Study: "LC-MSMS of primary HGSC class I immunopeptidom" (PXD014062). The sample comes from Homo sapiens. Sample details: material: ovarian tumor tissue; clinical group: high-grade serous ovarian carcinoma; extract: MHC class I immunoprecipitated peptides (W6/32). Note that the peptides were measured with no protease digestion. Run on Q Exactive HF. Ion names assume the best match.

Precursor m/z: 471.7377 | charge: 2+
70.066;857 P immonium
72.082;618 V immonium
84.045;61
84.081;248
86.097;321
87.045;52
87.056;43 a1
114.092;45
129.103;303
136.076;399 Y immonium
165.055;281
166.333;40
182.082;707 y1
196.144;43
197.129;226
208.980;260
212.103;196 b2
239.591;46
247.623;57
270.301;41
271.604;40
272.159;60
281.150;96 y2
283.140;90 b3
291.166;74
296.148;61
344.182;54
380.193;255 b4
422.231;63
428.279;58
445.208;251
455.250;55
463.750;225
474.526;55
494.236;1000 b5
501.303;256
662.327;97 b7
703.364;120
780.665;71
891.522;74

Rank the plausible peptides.
1. NPAPNPAVY: very high

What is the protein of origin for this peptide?
Nuclear inhibitor of protein phosphatase 1 (PPP1R8, Q12972), residues 314 to 322.

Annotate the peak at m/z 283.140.
At m/z 283.140 the ion is b3, which denotes the first 3 residues (NPA), charge 1+.

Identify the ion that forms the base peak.
m/z 494.236 is due to b5, that is, the first 5 residues (NPAPN), charge 1+.